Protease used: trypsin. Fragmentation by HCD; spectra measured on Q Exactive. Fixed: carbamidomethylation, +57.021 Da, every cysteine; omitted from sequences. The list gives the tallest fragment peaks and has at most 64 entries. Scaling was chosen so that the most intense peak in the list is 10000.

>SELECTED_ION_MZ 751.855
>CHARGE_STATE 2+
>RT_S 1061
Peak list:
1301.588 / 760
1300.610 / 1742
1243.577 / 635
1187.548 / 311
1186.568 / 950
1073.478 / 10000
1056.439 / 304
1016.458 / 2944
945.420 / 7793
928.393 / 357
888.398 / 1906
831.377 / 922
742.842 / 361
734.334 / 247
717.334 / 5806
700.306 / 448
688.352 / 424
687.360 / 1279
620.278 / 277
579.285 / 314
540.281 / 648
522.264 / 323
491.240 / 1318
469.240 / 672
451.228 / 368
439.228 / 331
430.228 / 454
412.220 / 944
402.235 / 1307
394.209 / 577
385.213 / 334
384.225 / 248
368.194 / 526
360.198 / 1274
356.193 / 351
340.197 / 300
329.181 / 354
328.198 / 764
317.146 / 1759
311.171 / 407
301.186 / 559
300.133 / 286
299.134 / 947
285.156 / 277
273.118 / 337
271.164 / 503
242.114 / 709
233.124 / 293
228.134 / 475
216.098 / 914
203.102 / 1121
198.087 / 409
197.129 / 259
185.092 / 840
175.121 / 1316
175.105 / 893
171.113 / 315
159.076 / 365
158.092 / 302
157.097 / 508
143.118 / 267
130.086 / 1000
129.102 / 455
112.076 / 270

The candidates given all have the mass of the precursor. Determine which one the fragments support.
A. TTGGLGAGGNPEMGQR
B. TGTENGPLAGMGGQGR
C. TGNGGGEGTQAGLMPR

Best fit: A
Matches (b and y ions) = 16 for A, 4 for B and 3 for C.

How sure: secure
Interpreted peaks:
175.121 → y1 +R
360.198 → y3 +GQ
491.240 → y4 +M
620.278 → y5 +E
717.334 → y6 +P
831.377 → y7 +N
888.398 → y8 +G
945.420 → y9 +G
1016.458 → y10 +A
1073.478 → y11 +G
1186.568 → y12 +L
1243.577 → y13 +G
1300.610 → y14 +G
203.102 → b2 +TT
317.146 → b4 +GG
430.228 → b5 +L
158.092 → y1-NH3
700.306 → y6-NH3
928.393 → y9-NH3
1056.439 → y11-NH3
185.092 → b2-H2O
242.114 → b3-H2O
299.134 → b4-H2O
412.220 → b5-H2O
469.240 → b6-H2O
540.281 → b7-H2O
175.105 → a2
402.235 → a5
742.842 → p-H2O++
143.118 → internal-GL-CO
159.076 → internal-TG
171.113 → internal-GL
198.087 → internal-TGG-H2O
216.098 → internal-TGG
228.134 → internal-GGL
285.156 → internal-GGLG
329.181 → internal-TGGL